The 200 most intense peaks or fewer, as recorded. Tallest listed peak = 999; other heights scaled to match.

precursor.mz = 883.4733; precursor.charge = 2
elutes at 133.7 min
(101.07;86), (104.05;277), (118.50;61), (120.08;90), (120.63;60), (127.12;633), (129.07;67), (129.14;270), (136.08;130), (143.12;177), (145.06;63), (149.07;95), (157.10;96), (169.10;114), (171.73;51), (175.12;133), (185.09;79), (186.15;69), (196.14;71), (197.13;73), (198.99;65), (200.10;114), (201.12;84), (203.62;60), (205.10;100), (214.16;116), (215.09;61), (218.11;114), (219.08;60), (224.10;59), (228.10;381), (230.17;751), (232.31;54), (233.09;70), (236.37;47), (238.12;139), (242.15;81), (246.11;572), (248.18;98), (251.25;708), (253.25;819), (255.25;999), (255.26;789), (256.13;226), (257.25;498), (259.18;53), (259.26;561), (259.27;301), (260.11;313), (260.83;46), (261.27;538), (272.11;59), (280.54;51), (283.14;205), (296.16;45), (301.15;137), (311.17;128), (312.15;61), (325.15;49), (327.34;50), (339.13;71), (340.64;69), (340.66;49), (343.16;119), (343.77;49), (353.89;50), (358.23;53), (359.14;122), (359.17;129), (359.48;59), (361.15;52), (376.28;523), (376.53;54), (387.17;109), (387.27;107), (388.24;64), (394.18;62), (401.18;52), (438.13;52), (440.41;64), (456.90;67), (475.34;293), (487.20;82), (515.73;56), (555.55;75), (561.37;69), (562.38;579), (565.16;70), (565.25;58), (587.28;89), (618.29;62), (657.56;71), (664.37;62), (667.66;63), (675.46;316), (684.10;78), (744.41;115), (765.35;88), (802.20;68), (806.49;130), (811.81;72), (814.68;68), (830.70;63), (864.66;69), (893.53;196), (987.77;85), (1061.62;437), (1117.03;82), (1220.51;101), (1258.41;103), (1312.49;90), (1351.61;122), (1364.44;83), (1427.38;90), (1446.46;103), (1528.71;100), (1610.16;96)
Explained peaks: y1 376.28 | y2 475.34 | y3 562.38 | y4 675.46 | y5 806.49 | y6 893.53 | y8 1061.62 | b2 145.06 | b3 246.11 | b6 618.29 | b3-H2O 228.10 | b4-H2O 359.14 | b5-H2O 487.20 | a3 218.11 | int(SPA-H2O) 238.12 | int(SPA) 256.13 | int(SPAS) 343.16 | int(TMQ) 361.15 | int(PASM) 387.17 | int(PASMLS) 587.28 | imm. Q 101.07 | imm. M 104.05 | whole tag 230.17 | reporter 127.12 | reporter 129.14
First choice: SGTMQLSPASMLSVK(+229.16)
Probability: 99%
Modifications: a TMT 6/10/11-plex tag on K15
Theoretical neutral mass: 1764.9317 Da
Precursor mass error: +0.2 ppm
Share of listed intensity explained: 35%
Bond coverage: 10 of 14
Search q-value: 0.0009
Source protein: Obscurin-RhoGEF (MGAL_10B050380, A0A8B6D3Z8)
Measured neutral mass: 1764.932 Da
Order not fixed by the main ion series: S1-G2, M4-L6, P8-A9

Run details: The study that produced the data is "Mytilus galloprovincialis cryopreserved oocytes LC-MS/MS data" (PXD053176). Organism: Mytilus galloprovincialis. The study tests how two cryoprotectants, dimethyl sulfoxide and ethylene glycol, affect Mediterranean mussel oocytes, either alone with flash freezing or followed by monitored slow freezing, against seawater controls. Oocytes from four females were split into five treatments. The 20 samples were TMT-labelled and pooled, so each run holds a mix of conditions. Sample details: material: oocytes; multiplexed conditions: seawater control, DMSO 1.5 M, ethylene glycol 1.5 M, each cryoprotectant with flash freezing or monitored slow freezing; fraction: 5. Proteolytic enzyme: trypsin. Instrument for these spectra: LTQ Orbitrap Elite.